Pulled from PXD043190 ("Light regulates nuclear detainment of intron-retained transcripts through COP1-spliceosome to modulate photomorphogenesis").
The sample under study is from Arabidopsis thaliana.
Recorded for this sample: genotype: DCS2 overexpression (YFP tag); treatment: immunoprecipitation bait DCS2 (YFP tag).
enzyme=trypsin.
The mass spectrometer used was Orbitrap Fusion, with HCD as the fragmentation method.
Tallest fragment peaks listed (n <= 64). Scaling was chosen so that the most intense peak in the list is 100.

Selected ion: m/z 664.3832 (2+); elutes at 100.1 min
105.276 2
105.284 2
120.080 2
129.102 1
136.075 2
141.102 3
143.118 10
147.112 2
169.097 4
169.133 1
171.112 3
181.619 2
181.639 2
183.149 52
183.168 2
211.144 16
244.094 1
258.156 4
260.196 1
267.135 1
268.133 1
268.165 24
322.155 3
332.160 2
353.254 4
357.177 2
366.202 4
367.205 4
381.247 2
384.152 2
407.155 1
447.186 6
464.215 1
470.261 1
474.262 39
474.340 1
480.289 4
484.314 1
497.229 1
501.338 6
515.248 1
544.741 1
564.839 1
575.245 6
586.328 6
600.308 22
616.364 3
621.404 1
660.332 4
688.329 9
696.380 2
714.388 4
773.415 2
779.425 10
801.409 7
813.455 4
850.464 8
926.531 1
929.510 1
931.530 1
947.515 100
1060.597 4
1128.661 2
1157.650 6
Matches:
1. GLPIPAYDQLLK (99%)
Modifications: none
Precursor error: -2.2 ppm
Intensity explained: 77%
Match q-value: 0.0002
Stretches of unproven order: G1-L2, Q9-L10
Fragment ions:
105.276 2 unassigned
105.284 2 unassigned
120.080 2 unassigned
129.102 1 y1-H2O
136.075 2 immonium Y
141.102 3 internal PA-CO
143.118 10 a2
147.112 2 y1
169.097 4 internal PA
169.133 1 unassigned
171.112 3 b2
181.619 2 unassigned
181.639 2 unassigned
183.149 52 internal LP-CO
183.168 2 unassigned
211.144 16 internal LP
244.094 1 internal DQ
258.156 4 unassigned
260.196 1 y2
267.135 1 unassigned
268.133 1 unassigned
268.165 24 b3
322.155 3 unassigned
332.160 2 internal PAY
353.254 4 a4
357.177 2 internal DQL
366.202 4 unassigned
367.205 4 unassigned
381.247 2 b4
384.152 2 unassigned
407.155 1 internal YDQ
447.186 6 internal PAYD
464.215 1 unassigned
470.261 1 internal DQLL
474.262 39 y8^2+
474.340 1 unassigned
480.289 4 unassigned
484.314 1 y4-NH3
497.229 1 unassigned
501.338 6 y4
515.248 1 unassigned
544.741 1 unassigned
564.839 1 unassigned
575.245 6 internal PAYDQ
586.328 6 unassigned
600.308 22 unassigned
616.364 3 y5
621.404 1 unassigned
660.332 4 unassigned
688.329 9 internal PAYDQL
696.380 2 unassigned
714.388 4 unassigned
773.415 2 unassigned
779.425 10 y6
801.409 7 unassigned
813.455 4 unassigned
850.464 8 y7
926.531 1 unassigned
929.510 1 y8-H2O
931.530 1 unassigned
947.515 100 y8
1060.597 4 y9
1128.661 2 unassigned
1157.650 6 y10